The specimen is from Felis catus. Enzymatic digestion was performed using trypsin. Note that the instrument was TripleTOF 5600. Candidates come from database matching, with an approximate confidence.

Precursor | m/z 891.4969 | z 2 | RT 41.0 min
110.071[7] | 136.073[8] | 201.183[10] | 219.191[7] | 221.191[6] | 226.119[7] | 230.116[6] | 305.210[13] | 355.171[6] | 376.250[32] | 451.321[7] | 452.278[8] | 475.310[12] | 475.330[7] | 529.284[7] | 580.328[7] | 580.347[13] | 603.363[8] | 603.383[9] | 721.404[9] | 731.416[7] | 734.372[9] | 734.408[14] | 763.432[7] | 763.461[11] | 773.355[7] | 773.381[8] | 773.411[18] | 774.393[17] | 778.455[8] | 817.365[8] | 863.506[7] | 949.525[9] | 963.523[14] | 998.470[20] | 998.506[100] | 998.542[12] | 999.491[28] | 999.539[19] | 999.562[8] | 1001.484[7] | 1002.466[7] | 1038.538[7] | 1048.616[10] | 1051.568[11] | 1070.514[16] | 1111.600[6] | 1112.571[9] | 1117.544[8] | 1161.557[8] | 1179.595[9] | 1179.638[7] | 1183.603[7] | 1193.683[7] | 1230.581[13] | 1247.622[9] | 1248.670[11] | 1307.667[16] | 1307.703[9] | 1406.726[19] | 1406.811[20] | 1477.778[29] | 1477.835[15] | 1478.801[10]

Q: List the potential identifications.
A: [iTRAQ8plex]-AVQQAFVFGQNLR
Confidence: firm, 99%
Runners-up: -

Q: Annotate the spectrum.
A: 376.250: b1, 475.310: b2, 603.383: b3, 734.408: y6, 949.525: b6, 963.523: y8-NH3, 1048.616: b7, 1051.568: y9, 1179.638: y10, 1307.703: y11, 1406.726: y12, 1477.778: b11-NH3

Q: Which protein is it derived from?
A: RanBD1 domain-containing protein (RANBP3, A0ABI7ZWW3), residues 270 to 282.

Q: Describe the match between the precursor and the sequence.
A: Expected m/z 891.5018; deviation -5.5 ppm.

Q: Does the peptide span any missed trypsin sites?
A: Zero.

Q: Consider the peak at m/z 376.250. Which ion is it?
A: m/z 376.250 = b1; the first residue (A), charge 1+.